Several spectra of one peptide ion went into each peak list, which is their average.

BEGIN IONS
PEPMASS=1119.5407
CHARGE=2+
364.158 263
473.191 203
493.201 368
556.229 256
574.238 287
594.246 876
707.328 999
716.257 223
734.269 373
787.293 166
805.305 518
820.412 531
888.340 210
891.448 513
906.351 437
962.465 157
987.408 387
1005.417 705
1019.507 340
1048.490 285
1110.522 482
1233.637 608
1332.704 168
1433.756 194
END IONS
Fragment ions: 364.158 [y3 +GC[Carbamidomethyl]K], 493.201 [y4 +E], 594.246 [y5 +T], 707.328 [y6 +L], 820.412 [y7 +I], 891.448 [y8 +A], 1019.507 [y9 +Q], 1233.637 [y11 +LT], 1332.704 [y12 +V], 1433.756 [y13 +T], 962.465 [y18^2], 1048.490 [y20^2 +GD], 473.191 [b6], 574.238 [b7 +T], 734.269 [b8 +C[Carbamidomethyl]], 805.305 [b9 +A], 906.351 [b10 +T], 1005.417 [b11 +V], 556.229 [b7-18], 716.257 [b8-18], 787.293 [b9-18], 888.340 [b10-18], 987.408 [b11-18], 1110.522 [parent-18^2]
Possible sequences:
* AAGDGTTC[Carbamidomethyl]ATVLTQAILTEGC[Carbamidomethyl]K	very high, 99%
Molecular formula: C91H156N26O35S2
Calculated monoisotopic mass: 2237.0668 Da
Cleavages seen: 15 of 21
Stretches of unproven order: G3-D4, G5-T6, L12-T13, G20-K22

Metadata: The biological material was derived from Zea mays. Fragmentation by CID.